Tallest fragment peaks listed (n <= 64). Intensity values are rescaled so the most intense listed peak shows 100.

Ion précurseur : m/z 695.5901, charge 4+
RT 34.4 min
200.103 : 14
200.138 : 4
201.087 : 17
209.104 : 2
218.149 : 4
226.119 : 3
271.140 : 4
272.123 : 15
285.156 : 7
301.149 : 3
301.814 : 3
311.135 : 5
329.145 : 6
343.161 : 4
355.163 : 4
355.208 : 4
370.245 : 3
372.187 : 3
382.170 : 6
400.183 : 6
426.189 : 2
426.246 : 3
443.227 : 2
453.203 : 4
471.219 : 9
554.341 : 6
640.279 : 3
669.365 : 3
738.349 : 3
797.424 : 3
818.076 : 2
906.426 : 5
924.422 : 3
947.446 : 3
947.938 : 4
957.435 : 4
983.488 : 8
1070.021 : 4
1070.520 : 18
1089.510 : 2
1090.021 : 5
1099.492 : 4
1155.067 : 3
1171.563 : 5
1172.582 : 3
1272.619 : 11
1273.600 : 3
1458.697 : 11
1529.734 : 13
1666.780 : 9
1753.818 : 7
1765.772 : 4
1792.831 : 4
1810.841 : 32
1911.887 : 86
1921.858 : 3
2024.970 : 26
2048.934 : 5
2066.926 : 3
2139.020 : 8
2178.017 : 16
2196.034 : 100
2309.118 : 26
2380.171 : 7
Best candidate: GAAEAAIGNITGSHAWTTSGEQDKAHAK [high, 99%]
Modifications: none
Formula: C117H183N37O42
Error: -0.3 ppm
Measured neutral mass: 2778.331 Da
Residues the ladder does not order: G1-A3, G20-E21, A27-K28
Labelled peaks: b3 = 200.10; y2-H2O = 200.14; int. AE = 201.09; int. HA = 209.10; y2 = 218.15; int. AAE = 272.12; int. IGN = 285.16; a4 = 301.15; b4-H2O = 311.14; b4 = 329.15; int. AAEA = 343.16; y3 = 355.21; a5 = 372.19; b5-H2O = 382.17; b5 = 400.18; y4 = 426.25; a6 = 443.23; b6-H2O = 453.20; b6 = 471.22; y5 = 554.34; y6 = 669.37; b9-NH3 = 738.35; y7 = 797.42; y18-H2O++ = 947.45; y18-NH3++ = 947.94; y9 = 983.49; y20++ = 1070.02; y10 = 1070.52; y21-H2O++ = 1089.51; y21-NH3++ = 1090.02; y22++ = 1155.07; y11 = 1171.56; y12 = 1272.62; y13 = 1458.70; y14 = 1529.73; y15 = 1666.78; y16 = 1753.82; y17-H2O = 1792.83; y17 = 1810.84; y18 = 1911.89; y19 = 2024.97; y20 = 2139.02; y21-H2O = 2178.02; y21 = 2196.03; y22 = 2309.12; y23 = 2380.17

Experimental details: The specimen is from Sordaria macrospora. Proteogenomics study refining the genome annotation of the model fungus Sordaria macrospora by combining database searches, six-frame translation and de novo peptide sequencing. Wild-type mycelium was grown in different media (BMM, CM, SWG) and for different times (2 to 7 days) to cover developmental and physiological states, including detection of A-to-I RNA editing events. Conditions of this sample: strain: R19027 (wild type); genotype: wild type; genome: PRJNA391581; material: mycelium; time: 7 days; medium: BMM liquid medium; method: trypsin digestion, pH 8. Cleaved with trypsin.